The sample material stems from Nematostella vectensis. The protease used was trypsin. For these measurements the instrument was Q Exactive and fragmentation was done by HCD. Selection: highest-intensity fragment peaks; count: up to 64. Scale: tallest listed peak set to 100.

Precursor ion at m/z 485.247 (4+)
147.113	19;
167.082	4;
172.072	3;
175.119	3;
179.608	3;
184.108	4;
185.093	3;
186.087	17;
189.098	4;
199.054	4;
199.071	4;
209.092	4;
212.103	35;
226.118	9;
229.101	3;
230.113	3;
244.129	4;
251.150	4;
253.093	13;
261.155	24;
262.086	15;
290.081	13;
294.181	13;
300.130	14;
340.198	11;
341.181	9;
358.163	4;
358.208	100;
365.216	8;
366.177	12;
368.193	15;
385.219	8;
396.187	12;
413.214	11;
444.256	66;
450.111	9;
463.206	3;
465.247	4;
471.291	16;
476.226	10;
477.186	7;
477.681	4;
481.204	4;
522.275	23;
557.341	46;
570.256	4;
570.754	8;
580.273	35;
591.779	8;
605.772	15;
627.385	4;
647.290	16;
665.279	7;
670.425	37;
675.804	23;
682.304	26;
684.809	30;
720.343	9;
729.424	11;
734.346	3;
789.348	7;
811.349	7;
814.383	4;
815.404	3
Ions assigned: y1 +K 147.11; y2 +N 261.16; y3 +P 358.21; y3 2+ 179.61; y4 +I 471.29; y6 +GV 627.39; b4 465.25; b5 +D 580.27; b7 +PH 814.38; b8 2+ +H 476.23; b10 2+ +MG 570.26; b11 2+ +A 605.77; b13 2+ +TG 684.81; b14 2+ +V 734.35; y2-NH3 244.13; y3-H2O 340.20; y3-NH3 341.18; b12-H2O 2+ 647.29; b13-H2O 2+ 675.80; int GAT-H2O 212.10; int GAT 230.11; int DLH 366.18; int DLHD 481.20
First choice: VDLHDPHHMGATGVIPNK
Posterior probability: 99%
Mods: none
Chemical formula: C84H132N26O25S
Calculated mass: 1936.9578 Da
Backbone bonds with an ion: 12 of 17
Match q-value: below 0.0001
From protein: Tight junction protein ZO-1 (NEMVEDRAFT_v1g242549, A7S398)
Observed mass: 1936.959 Da
Residues the ladder does not order: V1-H4, P6-H7, M9-G10